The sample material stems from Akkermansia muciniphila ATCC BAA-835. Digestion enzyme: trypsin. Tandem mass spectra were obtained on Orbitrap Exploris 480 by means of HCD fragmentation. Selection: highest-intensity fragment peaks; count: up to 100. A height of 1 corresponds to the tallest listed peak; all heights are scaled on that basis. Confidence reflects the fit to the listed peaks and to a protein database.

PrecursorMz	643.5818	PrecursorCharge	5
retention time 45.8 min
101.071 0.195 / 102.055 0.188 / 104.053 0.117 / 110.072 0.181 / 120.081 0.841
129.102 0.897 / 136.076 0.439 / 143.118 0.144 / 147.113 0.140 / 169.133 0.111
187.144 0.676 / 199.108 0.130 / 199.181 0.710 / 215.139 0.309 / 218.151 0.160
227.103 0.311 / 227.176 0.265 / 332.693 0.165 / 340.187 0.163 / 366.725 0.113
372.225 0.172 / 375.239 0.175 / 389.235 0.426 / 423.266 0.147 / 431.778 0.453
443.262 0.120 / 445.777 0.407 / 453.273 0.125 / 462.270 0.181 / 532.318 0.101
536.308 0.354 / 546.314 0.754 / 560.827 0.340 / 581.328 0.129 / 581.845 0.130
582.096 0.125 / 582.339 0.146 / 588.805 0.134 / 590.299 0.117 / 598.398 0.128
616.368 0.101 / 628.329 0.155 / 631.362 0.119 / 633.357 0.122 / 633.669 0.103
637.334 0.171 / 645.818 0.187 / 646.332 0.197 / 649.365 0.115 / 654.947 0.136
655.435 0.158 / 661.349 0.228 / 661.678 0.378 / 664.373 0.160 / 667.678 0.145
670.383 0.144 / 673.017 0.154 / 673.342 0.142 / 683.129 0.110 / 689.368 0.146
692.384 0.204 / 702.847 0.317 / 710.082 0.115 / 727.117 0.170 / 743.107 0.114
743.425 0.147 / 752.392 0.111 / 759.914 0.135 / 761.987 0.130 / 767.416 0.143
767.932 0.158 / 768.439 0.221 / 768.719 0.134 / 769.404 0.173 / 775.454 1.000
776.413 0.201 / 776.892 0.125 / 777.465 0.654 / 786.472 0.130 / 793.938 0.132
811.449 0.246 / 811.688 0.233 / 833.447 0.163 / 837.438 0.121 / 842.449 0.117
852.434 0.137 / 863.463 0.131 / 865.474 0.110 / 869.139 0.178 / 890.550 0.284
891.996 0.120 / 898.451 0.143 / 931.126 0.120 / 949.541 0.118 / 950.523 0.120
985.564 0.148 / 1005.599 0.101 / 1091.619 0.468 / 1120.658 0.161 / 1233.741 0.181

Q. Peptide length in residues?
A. The peptide is 30 residues long.

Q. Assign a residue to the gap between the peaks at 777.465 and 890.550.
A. Peak-to-peak difference 113.085; matches leucine or isoleucine (L/I), residue mass 113.084.

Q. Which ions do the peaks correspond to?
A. 101.071 = imm Q, 102.055 = imm E, 110.072 = imm H, 129.102 = y(1)-H2O, 147.113 = y(1), 218.151 = y(2), 332.693 = b(6)(2+), 389.235 = b(7)(2+), 445.777 = b(8)(2+), 462.270 = y(9)(2+), 546.314 = y(11)(2+), 582.339 = y(17)(3+), 616.368 = y(6), 631.362 = y(13)(2+), 664.373 = b(6), 710.082 = y(20)(3+), 743.107 = y(21)(3+), 759.914 = y(15)(2+), 775.454 = y(22)(3+), 777.465 = b(7), 786.472 = y(8), 890.550 = b(8), 1005.599 = b(18)(2+), 1091.619 = y(11)

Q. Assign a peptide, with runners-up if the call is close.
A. LKGHLDLIPVVRQLLEQGIPAHAVIVGEAK
Match confidence: 99%

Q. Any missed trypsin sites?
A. Total missed: 2 (after K2 and R12).

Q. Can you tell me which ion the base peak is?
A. m/z 775.454 is due to y(22)(3+), that is, the last 22 residues (PVVRQLLEQGIPAHAVIVGEAK), charge 3+.